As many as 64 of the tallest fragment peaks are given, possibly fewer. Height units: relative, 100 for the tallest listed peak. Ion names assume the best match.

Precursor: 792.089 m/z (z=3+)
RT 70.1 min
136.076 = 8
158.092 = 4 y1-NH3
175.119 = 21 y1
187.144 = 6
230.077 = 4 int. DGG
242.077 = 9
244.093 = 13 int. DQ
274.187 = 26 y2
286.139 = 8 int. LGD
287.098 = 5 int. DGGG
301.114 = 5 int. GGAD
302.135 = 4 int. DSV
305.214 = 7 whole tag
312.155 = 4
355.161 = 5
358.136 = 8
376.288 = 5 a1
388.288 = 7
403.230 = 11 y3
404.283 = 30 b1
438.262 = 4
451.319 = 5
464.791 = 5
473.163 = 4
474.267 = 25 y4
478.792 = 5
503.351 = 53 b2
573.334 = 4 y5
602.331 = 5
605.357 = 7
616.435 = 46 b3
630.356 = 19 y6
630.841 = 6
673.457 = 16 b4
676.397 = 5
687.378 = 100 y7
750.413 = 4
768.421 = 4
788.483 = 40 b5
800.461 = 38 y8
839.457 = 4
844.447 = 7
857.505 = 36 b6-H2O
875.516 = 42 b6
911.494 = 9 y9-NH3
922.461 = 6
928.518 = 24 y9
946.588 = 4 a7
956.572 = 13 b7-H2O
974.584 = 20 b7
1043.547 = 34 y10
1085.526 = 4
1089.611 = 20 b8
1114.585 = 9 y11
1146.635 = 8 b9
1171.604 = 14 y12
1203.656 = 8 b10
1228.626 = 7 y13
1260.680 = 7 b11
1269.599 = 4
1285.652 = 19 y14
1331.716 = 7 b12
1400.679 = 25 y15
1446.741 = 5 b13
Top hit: (+304.21)-VVLGDSVDGGGADQLGGVAEVR
Conf.: 0.99
Runners-up: none in contention
Mods: a TMTpro tag on the N-terminus
Formula: C94[13C]7H169N27[15N]2O36
Explained intensity: 86%
Bond coverage: 21 of 21
Source protein: Guided entry of tail-anchored proteins factor CAMLG (Camlg, P49070)
Precursor neutral mass: 2373.245 Da
Stretches of unproven order: none

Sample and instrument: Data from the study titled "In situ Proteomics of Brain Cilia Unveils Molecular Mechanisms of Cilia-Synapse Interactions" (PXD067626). In terms of species, the sample is from Mus musculus. Conditions of this sample: extract: streptavidin-enriched biotinylated proteins; fraction: fraction 3. Digestion was done with trypsin. Precursor fragmentation: HCD.